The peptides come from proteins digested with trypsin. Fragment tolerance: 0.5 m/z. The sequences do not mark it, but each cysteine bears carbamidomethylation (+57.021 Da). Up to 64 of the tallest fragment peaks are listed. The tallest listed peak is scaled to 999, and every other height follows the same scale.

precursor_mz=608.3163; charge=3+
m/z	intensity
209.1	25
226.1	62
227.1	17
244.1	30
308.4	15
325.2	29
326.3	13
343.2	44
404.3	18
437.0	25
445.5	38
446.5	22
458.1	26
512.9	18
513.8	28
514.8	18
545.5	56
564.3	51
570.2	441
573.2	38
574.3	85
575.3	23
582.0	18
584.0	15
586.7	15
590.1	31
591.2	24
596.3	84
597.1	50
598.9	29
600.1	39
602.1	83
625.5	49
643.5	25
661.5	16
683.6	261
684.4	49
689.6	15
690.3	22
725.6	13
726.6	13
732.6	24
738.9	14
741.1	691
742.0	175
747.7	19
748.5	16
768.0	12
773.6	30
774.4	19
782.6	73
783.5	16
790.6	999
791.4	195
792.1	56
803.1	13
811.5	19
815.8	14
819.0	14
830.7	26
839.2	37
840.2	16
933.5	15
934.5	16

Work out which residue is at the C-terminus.
K = lysine.

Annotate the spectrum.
{"y5": 574.3, "y9²⁺": 545.5, "y10²⁺": 602.1, "y11²⁺": 683.6, "y12²⁺": 741.1, "y13²⁺": 790.6, "y14³⁺": 570.2, "b2": 244.1, "b3": 343.2, "b10²⁺": 625.5, "b13²⁺": 782.6, "b14²⁺": 839.2, "b2-H2O": 226.1, "b3-H2O": 325.2, "y5 M+1": 575.3}

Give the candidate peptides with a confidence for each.
DKVDYIRPFDEANLK [0.99]

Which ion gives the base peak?
The peak at m/z 790.6 comes from y13²⁺, that is, the last 13 residues (VDYIRPFDEANLK), charge 2+.

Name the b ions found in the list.
b2, b3, b10, b13 and b14.

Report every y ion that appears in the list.
y5, y9, y10, y11, y12, y13 and y14.

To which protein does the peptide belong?
Proteasome subunit beta (CGI_10011558, K1PVF6), residues 220 to 234.